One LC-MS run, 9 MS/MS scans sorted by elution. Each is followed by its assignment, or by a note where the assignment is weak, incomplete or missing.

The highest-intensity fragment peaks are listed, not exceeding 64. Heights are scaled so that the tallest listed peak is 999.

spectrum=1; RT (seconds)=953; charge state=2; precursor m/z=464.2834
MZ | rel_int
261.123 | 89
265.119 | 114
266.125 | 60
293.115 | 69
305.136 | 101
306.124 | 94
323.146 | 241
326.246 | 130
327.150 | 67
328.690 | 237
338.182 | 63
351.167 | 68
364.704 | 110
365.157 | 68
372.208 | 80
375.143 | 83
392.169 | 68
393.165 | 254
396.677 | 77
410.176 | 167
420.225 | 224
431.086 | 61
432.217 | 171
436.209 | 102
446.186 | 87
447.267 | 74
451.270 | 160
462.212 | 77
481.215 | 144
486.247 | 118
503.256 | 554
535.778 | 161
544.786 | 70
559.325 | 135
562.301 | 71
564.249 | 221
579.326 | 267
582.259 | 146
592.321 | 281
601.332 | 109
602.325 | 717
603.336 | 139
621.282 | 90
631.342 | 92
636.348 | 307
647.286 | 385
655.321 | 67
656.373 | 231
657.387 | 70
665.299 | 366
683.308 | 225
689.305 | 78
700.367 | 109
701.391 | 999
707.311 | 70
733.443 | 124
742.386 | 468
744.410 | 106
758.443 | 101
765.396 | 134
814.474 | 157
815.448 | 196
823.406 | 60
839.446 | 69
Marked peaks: y7 at 701.391, y6 at 602.325, y5 at 503.256, y4 at 432.217, y8 at 814.474, b3 at 326.246
Putative peptide: ILVVAGEAR
Assignment confidence: high
Elemental formula: C41H74N12O12 | Share of listed intensity explained: 25% | Residues whose order the peaks leave open: G6-R9

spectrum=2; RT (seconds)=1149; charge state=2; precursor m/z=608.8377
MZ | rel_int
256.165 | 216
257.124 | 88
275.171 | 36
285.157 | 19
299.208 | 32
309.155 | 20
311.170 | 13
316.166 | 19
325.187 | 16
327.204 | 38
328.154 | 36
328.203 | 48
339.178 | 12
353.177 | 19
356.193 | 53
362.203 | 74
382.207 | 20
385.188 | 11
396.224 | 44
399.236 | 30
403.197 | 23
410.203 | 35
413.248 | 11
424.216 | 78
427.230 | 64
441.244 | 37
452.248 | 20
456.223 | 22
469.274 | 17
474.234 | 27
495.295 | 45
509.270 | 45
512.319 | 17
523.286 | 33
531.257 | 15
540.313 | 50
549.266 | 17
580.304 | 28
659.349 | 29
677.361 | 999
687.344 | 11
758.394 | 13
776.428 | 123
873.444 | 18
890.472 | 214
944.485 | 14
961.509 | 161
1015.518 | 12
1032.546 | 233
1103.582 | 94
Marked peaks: y9 at 1032.546, b3 at 256.165, y7 at 890.472, y8 at 961.509, y10 at 1103.582, b4 at 327.204, a4 at 299.208, y7-NH3 at 873.444, internal NIP at 325.187, y8-NH3 at 944.485, y9-NH3 at 1015.518
Putative peptide: LAAAYLDNIPR
Assignment confidence: high
Elemental formula: C55H89N15O16 | Share of listed intensity explained: 31% | Protein: Phosphodiesterase (HNV28_21650, A0A7Y4IKD9) | Protein positions: 490-500 | Taxon: Myxococcus xanthus | Residues whose order the peaks leave open: Y5-R11

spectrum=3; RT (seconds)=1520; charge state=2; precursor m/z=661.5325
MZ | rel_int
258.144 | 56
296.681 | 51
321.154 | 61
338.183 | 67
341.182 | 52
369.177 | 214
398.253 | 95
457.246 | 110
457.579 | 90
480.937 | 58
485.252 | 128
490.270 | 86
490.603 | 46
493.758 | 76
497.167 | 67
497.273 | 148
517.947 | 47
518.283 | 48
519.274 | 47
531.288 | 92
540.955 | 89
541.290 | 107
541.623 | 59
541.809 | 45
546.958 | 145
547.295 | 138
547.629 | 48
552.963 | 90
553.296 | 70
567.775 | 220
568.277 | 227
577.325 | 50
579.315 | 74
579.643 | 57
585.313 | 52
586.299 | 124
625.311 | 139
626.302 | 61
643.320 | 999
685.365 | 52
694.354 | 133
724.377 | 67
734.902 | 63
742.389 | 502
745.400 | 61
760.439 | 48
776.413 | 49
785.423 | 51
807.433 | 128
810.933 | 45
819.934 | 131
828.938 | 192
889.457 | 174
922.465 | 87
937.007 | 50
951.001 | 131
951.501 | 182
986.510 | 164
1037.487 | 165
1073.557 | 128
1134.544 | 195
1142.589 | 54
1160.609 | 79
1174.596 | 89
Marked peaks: none made
Putative peptide: none found

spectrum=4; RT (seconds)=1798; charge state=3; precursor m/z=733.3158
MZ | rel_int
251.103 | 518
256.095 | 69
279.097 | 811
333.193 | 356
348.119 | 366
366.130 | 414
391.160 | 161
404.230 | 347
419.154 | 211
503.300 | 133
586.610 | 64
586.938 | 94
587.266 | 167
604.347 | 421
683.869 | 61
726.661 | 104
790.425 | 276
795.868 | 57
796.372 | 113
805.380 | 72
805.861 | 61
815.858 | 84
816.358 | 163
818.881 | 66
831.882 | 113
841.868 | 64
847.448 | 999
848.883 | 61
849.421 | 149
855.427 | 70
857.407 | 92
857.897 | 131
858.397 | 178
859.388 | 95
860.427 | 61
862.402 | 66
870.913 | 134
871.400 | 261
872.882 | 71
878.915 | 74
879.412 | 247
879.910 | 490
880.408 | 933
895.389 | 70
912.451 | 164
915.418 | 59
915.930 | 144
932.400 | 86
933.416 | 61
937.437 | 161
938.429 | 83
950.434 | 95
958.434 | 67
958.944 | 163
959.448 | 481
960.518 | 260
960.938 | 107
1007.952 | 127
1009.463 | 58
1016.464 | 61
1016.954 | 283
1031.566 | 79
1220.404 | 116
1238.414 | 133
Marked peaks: none made
Putative peptide: no reliable match

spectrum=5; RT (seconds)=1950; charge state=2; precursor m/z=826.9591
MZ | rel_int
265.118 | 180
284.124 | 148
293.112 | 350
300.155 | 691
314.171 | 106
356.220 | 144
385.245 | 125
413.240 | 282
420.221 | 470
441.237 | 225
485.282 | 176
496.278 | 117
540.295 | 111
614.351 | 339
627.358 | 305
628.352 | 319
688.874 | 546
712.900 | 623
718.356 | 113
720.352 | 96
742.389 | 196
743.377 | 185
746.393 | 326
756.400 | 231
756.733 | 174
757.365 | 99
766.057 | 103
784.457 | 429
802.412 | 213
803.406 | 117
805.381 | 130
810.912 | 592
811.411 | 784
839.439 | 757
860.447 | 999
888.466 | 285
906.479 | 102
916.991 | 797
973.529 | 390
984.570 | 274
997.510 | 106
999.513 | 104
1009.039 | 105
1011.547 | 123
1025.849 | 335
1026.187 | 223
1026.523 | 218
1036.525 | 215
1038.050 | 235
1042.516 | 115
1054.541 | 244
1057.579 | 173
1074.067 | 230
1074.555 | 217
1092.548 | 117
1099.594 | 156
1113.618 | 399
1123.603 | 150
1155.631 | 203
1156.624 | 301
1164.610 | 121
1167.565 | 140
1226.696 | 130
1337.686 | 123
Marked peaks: y14²⁺ at 712.900, y8 at 784.457, y11 at 1113.618, y6 at 614.351, y10 at 984.570, y12 at 1226.696, b5 at 540.295
Putative peptide: EVPTLESLGLPADIAK
Assignment confidence: high
Elemental formula: C74H125N17O25 | Share of listed intensity explained: 13% | Residues whose order the peaks leave open: E1-V2, P3-T4, S7-L8, G9-L10, P11-K16

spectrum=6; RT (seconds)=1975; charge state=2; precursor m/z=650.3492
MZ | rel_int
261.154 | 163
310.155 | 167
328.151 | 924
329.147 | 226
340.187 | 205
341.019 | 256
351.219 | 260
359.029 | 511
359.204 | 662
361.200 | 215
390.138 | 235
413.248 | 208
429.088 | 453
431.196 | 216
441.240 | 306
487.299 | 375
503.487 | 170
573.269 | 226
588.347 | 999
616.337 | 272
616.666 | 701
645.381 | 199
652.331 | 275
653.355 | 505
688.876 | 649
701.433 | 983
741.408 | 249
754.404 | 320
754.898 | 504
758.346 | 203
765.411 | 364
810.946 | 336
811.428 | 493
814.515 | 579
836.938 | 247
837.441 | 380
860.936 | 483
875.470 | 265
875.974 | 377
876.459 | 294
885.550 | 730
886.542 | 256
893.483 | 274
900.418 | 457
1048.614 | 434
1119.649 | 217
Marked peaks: none made
Putative peptide: unidentified
Several fragments fit a peptide of similar m/z: TPEIMADAAYAILTKPSR, 3+, precursor 650.01. Ions: b3 at 328.151, y3 at 359.204, y4 at 487.299, y5 at 588.347, y6 at 701.433, y7 at 814.515, y8 at 885.550, b9 at 900.418, y9 at 1048.614, y10 at 1119.649

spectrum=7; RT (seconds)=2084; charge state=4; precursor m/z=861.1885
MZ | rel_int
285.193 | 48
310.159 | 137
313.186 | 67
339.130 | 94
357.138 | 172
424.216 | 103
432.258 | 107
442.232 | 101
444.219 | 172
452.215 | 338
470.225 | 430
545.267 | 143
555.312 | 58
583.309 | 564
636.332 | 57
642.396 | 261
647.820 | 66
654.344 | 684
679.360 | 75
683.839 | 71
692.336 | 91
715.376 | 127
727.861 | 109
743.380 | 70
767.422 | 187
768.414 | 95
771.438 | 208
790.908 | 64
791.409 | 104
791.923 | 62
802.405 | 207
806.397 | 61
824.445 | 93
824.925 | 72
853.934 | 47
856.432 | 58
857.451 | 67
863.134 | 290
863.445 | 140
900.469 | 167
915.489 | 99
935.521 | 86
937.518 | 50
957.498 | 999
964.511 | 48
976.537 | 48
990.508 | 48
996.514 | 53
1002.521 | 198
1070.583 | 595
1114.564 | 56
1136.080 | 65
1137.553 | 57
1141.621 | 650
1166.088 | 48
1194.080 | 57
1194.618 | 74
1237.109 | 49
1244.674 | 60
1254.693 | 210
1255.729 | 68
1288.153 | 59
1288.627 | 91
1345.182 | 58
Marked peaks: none made
Putative peptide: no reliable match

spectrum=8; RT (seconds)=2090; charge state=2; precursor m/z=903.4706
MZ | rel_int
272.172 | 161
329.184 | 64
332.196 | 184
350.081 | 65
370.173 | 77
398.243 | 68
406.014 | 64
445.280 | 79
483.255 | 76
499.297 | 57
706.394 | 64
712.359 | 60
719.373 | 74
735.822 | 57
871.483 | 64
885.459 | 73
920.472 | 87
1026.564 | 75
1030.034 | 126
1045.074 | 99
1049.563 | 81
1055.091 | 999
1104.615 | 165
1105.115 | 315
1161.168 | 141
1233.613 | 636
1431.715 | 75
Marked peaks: y11 at 1233.613, b3 at 332.196, y8 at 920.472, b4 at 445.280, y6 at 706.394
Putative peptide: ALFLQPSEVDLDVGFR
Assignment confidence: high
Elemental formula: C83H128N20O25 | Share of listed intensity explained: 26% | Protein: Non-ribosomal peptide synthase/polyketide synthase Ta1 (MXAN_3935, Q1D5F8) | Protein positions: 8878-8893 | Taxon: Myxococcus xanthus | Residues whose order the peaks leave open: A1-F3, P6-E8, V9-D10, L11-R16

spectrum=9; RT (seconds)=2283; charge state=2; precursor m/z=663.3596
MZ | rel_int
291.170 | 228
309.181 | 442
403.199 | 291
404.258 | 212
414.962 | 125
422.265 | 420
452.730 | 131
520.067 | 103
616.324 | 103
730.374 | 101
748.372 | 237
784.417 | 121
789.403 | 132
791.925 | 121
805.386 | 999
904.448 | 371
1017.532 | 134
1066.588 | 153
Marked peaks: none made
Putative peptide: not identified

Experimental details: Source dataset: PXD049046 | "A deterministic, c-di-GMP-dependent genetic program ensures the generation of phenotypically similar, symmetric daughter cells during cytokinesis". Origin (species): Myxococcus xanthus. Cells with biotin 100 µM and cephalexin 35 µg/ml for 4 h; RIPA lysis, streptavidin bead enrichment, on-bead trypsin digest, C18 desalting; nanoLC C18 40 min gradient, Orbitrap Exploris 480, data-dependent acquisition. enzyme=trypsin. Mass spectrometer Orbitrap Exploris 480, fragmentation HCD.